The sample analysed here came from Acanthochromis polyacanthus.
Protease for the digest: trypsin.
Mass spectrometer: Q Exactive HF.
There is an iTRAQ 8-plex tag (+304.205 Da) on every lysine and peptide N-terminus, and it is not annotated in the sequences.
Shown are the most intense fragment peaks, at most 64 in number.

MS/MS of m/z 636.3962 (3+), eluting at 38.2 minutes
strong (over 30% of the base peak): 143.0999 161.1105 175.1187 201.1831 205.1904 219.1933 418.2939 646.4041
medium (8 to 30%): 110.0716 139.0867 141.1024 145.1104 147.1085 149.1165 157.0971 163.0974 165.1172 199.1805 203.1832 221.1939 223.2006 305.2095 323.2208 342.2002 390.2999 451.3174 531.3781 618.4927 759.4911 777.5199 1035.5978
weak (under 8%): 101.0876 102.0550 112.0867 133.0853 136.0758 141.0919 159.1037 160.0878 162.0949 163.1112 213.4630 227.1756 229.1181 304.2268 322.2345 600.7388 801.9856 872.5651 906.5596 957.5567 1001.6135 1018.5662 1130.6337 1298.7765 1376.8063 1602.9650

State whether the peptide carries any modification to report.
None.

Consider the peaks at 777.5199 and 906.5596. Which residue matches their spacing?
For a gap of 129.0397, the match is glutamate (E), with residue mass 129.0426.

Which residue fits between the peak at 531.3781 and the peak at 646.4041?
It works out to 115.0260, which fits aspartate (D) (residue mass 115.0269).

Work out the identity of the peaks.
ion	m/z
y1 +R	175.12
y4 +GLK	777.52
y5 +E	906.56
y6 +E	1035.60
y9 +DLL	1376.81
b1 +L	418.29
b2 +I	531.38
b3 +D	646.40
b4 +L	759.49
b5 +L	872.57
b6 +E	1001.61
b7 +E	1130.63
y6-NH3	1018.57
a1	390.30
internal IDL	342.20
E immonium	102.06
R-NH3 immonium	112.09
tag ion	305.21

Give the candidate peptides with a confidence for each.
LIDLLEEGLKR - high, 99%

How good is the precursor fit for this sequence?
Referenced to the computed m/z of 636.3977, the error is -2.4 ppm.